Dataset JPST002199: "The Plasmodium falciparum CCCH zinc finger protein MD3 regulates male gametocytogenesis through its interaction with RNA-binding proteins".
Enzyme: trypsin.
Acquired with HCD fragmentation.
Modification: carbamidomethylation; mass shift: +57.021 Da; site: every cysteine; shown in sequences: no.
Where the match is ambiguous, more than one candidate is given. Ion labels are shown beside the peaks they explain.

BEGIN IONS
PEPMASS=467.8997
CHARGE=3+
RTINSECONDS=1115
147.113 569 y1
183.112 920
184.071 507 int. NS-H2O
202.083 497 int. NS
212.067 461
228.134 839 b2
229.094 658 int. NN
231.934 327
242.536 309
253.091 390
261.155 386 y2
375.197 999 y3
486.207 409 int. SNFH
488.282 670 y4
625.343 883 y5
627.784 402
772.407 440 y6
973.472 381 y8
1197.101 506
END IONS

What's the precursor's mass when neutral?
Using (m/z − 1.00728) × 3, the mass is 1400.677 Da.

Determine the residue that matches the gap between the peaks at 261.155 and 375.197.
The two peaks differ by 114.042; this matches asparagine (N), residue mass 114.043.

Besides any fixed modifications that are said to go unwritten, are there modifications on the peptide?
No, there is none to report.

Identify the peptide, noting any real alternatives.
LNNSSNFHINNK
P(correct): 99%